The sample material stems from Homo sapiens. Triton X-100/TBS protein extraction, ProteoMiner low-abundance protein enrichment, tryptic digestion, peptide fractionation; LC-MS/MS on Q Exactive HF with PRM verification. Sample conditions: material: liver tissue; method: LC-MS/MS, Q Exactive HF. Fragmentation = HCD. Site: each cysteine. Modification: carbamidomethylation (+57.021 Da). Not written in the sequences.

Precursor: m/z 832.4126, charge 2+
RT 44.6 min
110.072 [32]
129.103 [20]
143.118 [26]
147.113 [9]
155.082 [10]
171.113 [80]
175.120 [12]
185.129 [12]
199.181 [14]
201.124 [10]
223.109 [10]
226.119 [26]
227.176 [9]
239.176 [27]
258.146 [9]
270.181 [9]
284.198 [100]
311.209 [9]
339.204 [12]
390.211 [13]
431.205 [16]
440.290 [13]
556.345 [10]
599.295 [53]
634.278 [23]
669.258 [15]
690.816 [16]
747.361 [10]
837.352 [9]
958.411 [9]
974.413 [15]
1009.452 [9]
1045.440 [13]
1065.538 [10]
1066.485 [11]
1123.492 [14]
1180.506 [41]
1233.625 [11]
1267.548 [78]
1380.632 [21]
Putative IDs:
* VALLSGGGSGHEPAHAGF (prob. 0.99)
Modified residues: none
Elemental formula: C73H110N22O23
Mass error: -0.5 ppm
Matched intensity: 71%
Protein match: Triokinase/FMN cyclase (TKFC, Q3LXA3)
Residues: 49-66
Species: Homo sapiens
Precursor neutral mass: 1662.811 Da
Interpreted peaks: [(223.11, "y2"), (431.21, "y4"), (599.30, "y6"), (1009.45, "y10"), (1123.49, "y12"), (1180.51, "y13"), (1267.55, "y14"), (634.28, "y14^2"), (1380.63, "y15"), (690.82, "y15^2"), (747.36, "y16^2"), (171.11, "b2"), (284.20, "b3"), (1065.54, "b12"), (1233.63, "b14"), (143.12, "a2"), (185.13, "internal-AL"), (199.18, "internal-LL-28"), (201.12, "internal-LS"), (227.18, "internal-LL"), (258.15, "internal-LSG"), (110.07, "imm H")]